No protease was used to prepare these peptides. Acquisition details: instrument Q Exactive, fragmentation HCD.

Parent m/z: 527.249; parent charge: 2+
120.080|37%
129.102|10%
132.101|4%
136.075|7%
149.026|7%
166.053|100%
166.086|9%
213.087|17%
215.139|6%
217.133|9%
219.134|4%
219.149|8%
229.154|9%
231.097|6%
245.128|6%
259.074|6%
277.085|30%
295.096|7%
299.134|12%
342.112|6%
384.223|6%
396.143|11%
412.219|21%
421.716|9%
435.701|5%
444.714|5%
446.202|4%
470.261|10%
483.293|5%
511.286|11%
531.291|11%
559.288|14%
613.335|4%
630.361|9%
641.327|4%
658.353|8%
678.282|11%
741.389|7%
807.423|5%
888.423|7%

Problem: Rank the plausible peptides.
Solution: FPSNLVTEM(ox) (99%)

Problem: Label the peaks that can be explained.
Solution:
immonium F 120.080
y1 166.053
a2 217.133
y2-64 231.097
b2 245.128
y2-18 277.085
y2 295.096
int(PSN) 299.134
y3 396.143
int(PSNL) 412.219
b4 446.202
int(PSNLV) 511.286
a5 531.291
b5 559.288
a6 630.361
b6-17 641.327
b6 658.353
b7-18 741.389

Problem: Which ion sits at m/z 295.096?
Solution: m/z 295.096, ion y2, the last 2 residues (EM), charge 1+.